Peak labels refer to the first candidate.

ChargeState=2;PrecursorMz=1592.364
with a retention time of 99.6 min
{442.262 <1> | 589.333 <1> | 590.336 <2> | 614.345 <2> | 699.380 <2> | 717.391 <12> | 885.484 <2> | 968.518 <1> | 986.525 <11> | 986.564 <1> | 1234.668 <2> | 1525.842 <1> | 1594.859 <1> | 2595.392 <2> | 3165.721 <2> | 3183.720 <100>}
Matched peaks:
442.262,b4
589.333,b5
614.345,y5
699.380,b6-H2O
717.391,b6
885.484,b8
968.518,b9-H2O
986.525,b9
1525.842,y13
2595.392,y23
3183.720,prec
Sequences that fit:
  TVQLFQPATPYTPTLSELIIENIEQPLK | 0.90
Molecular formula: C147H235N33O45
Backbone bonds with an ion: 7 of 27

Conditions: Cleaved with trypsin. Spectra from timsTOF Pro.